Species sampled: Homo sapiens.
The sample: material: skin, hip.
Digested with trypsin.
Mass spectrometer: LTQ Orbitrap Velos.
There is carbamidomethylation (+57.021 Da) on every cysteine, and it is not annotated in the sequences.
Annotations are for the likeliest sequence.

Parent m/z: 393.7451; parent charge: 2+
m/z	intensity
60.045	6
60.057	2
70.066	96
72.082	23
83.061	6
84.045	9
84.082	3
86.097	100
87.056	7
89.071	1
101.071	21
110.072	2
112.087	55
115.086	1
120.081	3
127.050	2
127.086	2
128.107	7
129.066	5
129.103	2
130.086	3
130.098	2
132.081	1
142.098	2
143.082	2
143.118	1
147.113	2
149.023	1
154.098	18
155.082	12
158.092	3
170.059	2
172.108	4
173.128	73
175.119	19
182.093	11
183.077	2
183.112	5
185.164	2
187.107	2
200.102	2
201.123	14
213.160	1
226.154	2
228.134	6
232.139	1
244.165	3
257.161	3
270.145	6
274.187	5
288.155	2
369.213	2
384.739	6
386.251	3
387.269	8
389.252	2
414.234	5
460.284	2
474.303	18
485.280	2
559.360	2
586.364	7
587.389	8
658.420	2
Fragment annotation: 175.119 y1 +R, 274.187 y2 +V, 387.269 y3 +L, 474.303 y4 +S, 587.389 y5 +L, 658.420 y6 +A, 200.102 b2 +QA, 158.092 y1-NH3, 257.161 y2-NH3, 182.093 b2-H2O, 183.077 b2-NH3, 101.071 a1, 172.108 a2, 384.739 parent-H2O^2, 60.045 imm. S, 72.082 imm. V, 84.045 imm. Q-NH3, 86.097 imm. L/I, 112.087 imm. R-NH3
Proposed peptide: QALSLVR - 0.99
Formula: C34H63N11O10
Monoisotopic mass: 785.4759 Da
Precursor mass error: -0.4 ppm
Intensity explained: 48%
Cleavages seen: 6 of 6
Species: Homo sapiens
Neutral mass: 785.476 Da
Residues the ladder does not order: none